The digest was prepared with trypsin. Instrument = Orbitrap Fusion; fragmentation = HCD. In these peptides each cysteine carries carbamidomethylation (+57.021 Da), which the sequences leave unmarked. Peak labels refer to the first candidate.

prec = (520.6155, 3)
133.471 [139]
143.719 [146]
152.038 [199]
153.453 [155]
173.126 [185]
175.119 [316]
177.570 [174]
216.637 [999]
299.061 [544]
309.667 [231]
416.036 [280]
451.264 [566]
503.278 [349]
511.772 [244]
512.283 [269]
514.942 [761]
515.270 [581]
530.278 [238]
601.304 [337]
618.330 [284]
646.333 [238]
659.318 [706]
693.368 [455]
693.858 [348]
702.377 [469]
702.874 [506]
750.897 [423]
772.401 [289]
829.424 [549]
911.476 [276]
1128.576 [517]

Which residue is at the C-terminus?
It is arginine (R).

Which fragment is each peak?
216.637 → y3²⁺
514.942 → prec-NH3³⁺
659.318 → b5
451.264 → y8²⁺
829.424 → b7
1128.576 → b10
702.874 → y12²⁺ iso1
702.377 → y12²⁺
693.368 → b12²⁺
693.858 → y12-NH3²⁺
601.304 → y5-NH3
175.119 → y1
772.401 → b6
618.330 → y5
530.278 → b4
309.667 → y5²⁺

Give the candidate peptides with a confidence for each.
RIMEEIGIADTRR
Posterior probability: 0.99

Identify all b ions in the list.
b4, b5, b6, b7, b10 and b12.

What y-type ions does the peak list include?
y1, y3, y5, y8 and y12.

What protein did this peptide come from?
Integration host factor-like helix-two turn-helix domain-containing protein (FEAC_19520, A0A0D8FVS0), residues 75 to 87.

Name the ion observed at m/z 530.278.
The ion b4 accounts for m/z 530.278: the first 4 residues (RIME), charge 1+.